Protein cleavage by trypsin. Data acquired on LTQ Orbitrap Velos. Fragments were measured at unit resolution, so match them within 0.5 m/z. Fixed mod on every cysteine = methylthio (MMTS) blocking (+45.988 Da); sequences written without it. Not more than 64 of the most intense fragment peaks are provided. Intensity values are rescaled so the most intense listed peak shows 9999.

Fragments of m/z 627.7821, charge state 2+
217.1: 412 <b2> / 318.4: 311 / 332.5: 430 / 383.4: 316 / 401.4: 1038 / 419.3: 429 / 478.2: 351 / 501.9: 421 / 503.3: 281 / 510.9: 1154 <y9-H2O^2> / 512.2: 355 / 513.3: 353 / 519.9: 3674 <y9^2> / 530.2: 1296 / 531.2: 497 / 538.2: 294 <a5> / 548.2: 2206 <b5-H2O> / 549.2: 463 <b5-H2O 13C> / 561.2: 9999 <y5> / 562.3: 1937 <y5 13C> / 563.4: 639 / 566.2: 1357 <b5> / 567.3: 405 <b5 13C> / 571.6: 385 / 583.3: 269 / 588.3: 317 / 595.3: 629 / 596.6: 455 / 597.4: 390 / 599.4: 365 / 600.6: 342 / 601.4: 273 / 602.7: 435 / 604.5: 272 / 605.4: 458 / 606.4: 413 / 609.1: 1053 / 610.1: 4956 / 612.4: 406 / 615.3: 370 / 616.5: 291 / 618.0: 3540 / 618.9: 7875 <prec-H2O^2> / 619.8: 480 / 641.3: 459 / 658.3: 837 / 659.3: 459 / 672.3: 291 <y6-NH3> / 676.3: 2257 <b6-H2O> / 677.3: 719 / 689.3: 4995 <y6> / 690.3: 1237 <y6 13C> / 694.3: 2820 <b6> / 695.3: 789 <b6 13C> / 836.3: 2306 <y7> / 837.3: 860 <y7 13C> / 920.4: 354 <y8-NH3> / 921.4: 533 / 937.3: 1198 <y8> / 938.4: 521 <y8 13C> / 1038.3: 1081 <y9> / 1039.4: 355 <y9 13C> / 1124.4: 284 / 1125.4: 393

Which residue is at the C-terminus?
Arginine, i.e. R.

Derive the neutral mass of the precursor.
The neutral mass is 1253.550 Da, from (m/z − 1.00728) × 2.

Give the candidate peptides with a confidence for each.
{"SETTFQPDSSR": 0.99}

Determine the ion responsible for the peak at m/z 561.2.
The annotation at m/z 561.2 is y5, which stands for the last 5 residues (PDSSR), charge 1+.

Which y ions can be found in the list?
y5, y6, y7, y8 and y9.

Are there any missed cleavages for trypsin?
Zero.

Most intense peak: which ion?
m/z 561.2 is due to y5, that is, the last 5 residues (PDSSR), charge 1+.